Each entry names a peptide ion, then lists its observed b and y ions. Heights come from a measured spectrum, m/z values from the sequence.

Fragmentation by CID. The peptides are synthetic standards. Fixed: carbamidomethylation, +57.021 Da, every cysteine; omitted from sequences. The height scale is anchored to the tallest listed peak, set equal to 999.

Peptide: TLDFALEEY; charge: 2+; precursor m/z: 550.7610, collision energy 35
182.0812	367	y1
215.1390	38	b2
311.1237	139	y2
330.1660	76	b3
440.1664	708	y3
477.2344	164	b4
624.2875	76	y5
661.3555	999	b6
771.3560	89	y6
790.3981	303	b7
886.3829	38	y7
919.4407	493	b8

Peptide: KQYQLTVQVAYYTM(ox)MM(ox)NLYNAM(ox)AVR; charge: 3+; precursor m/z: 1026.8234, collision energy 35
331.1870	10	b5^2
339.1736	20	y6^2
345.2245	131	y3
381.7109	20	b6^2
420.2242	30	b3
431.2451	61	b7^2
492.2599	232	y4
495.2744	20	b8^2
534.2687	20	y9^2
544.8086	40	b9^2
548.2827	81	b4
563.2970	192	y5
580.3271	71	b10^2
607.7864	30	y10^2
661.3668	182	b5
673.3067	40	y11^2
677.3399	626	y6
743.3904	121	b12^2
746.8244	101	y12^2
762.4145	101	b6
793.9143	71	b13^2
797.3483	222	y13^2
840.4033	999	y7
861.4828	303	b7
867.4320	50	b14^2
878.8799	151	y14^2
932.9523	111	b15^2
953.4873	394	y8
960.4116	212	y15^2
989.5414	272	b8
995.9301	464	y16^2
1006.4700	262	b16^2
1045.4644	71	y17^2
1063.4915	111	b17^2
1067.5303	313	y9
1088.6099	383	b9
1109.4937	161	y18^2
1120.0334	232	b18^2
1159.0278	50	y19^2
1159.6470	353	b10
1201.5651	394	b19^2
1209.5516	50	y20^2
1214.5657	161	y10
1258.5865	333	b20^2
1266.0938	40	y21^2
1294.1051	192	b21^2
1322.7103	272	b11
1330.1230	30	y22^2
1345.6061	172	y11
1367.6228	303	b22^2
1403.1414	272	b23^2
1411.6547	40	y23^2
1452.6755	797	b24^2
1475.6840	20	y24^2
1485.7737	111	b12
1492.6415	81	y12
1586.8213	61	b13
1593.6892	91	y13
1756.7526	50	y14
1864.8972	20	b15
1919.8159	20	y15

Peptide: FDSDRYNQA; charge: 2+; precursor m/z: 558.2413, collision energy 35
218.1135	30	y2
263.1026	300	b2
311.1350	30	b5^2
326.1641	30	y5^2
332.1565	20	y3
350.1347	80	b3
427.1936	160	y7^2
449.6881	80	b7^2
465.1616	220	b4
484.7070	100	y8^2
495.2198	70	y4
513.7174	310	b8^2
621.2627	30	b5
651.3209	380	y5
766.3478	230	y6
784.3260	80	b6
853.3799	999	y7
898.3690	90	b7
968.4068	110	y8

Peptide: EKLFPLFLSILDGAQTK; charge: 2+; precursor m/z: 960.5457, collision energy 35
371.2289	70	b3
376.2191	10	y3
447.2562	10	y4
494.7969	10	b8^2
504.2776	270	y5
518.2973	210	b4
538.3130	130	b9^2
615.3501	20	b5
619.3046	60	y6
653.3743	20	y12^2
701.9006	50	y13^2
728.4341	40	b6
732.3887	100	y7
775.4349	100	y14^2
831.9769	20	y15^2
836.9691	20	b15^2
845.4727	50	y8
875.5026	70	b7
887.4929	60	b16^2
896.0244	70	y16^2
932.5048	320	y9
988.5866	60	b8
1045.5887	190	y10
1075.6187	30	b9
1188.7028	40	b10
1192.6572	180	y11
1301.7867	40	b11
1305.7413	80	y12
1402.7941	999	y13
1416.8137	170	b12
1544.8723	30	b14
1549.8624	160	y14
1662.9465	90	y15
1672.9309	20	b15
1773.9785	20	b16

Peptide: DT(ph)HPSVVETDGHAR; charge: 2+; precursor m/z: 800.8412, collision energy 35
246.1561	30	y2
383.2150	20	y3
434.1071	20	b3
440.2365	370	y4
555.2634	40	y5
584.2913	230	y11^2
618.1920	40	b5
652.8207	480	y12^2
656.3110	110	y6
678.2668	20	b12^2
713.7854	20	b13^2
717.2604	70	b6
743.3278	999	y13^2
785.3536	130	y7
816.3287	50	b7
884.4221	230	y8
945.3713	50	b8
983.4905	30	y9
1046.4191	10	b9
1070.5225	30	y10
1161.4459	150	b10
1167.5753	689	y11
1426.5635	20	b13